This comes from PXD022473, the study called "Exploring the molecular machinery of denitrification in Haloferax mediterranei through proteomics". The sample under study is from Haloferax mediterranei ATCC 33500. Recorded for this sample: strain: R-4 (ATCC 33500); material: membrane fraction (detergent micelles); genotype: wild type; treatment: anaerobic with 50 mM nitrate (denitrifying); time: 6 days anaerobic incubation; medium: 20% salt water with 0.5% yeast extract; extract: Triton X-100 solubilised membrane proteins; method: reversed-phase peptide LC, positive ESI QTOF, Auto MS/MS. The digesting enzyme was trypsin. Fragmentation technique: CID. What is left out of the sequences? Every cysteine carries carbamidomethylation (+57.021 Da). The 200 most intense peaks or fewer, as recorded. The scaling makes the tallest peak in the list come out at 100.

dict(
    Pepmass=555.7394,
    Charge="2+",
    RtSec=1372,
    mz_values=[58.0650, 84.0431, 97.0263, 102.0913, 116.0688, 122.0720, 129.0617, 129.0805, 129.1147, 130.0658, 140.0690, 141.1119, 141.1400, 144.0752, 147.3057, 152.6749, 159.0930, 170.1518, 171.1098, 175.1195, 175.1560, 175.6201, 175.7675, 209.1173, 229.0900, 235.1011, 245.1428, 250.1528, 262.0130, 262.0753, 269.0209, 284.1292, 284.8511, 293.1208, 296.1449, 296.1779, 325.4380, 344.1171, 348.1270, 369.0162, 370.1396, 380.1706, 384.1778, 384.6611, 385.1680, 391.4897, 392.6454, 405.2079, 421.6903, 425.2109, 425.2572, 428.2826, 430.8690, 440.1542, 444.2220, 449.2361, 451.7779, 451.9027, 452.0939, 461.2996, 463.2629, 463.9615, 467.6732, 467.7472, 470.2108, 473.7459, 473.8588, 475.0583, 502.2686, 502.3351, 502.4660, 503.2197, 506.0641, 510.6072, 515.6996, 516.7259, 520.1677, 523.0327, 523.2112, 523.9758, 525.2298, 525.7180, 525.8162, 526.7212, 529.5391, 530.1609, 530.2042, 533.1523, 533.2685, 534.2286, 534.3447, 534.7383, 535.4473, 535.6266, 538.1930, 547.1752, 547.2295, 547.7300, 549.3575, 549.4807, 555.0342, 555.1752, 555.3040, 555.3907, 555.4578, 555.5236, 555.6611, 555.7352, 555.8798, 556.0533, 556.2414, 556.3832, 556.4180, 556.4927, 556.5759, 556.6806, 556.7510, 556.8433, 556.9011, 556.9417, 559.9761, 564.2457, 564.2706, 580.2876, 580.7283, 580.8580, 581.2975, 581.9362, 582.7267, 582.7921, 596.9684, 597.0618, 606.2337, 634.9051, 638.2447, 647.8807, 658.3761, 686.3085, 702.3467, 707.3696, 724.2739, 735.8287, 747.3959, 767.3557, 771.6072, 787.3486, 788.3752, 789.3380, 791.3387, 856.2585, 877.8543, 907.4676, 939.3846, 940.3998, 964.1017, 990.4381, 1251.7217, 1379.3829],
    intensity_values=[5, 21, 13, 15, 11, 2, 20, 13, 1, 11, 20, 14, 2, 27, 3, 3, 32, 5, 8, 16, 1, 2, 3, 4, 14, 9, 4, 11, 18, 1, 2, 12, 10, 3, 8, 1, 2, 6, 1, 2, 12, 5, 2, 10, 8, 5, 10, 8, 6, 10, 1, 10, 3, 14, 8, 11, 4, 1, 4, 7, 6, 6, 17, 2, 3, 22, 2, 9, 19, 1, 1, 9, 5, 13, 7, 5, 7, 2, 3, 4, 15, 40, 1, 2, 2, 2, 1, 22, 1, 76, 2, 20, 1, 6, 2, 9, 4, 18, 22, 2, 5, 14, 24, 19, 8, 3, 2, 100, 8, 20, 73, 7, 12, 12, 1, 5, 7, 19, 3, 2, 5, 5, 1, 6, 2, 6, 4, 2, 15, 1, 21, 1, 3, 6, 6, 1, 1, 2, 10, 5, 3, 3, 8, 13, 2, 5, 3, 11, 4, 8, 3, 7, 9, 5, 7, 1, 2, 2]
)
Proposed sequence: (carb)-QGDWHGPDR
Estimated confidence: low
Labelled peaks:
mz,ion
84.0431,immonium Q-NH3
129.1147,immonium R
144.0752,a1
159.0930,immonium W
175.1195,y1
229.0900,b2
344.1171,b3
384.1778,y6++
444.2220,y4
470.2108,y8++
530.2042,b4
547.2295,parent-NH3++
555.7352,parent++
556.2414,parent++ 13C
564.2457,y5-NH3
724.2739,b6
767.3557,y6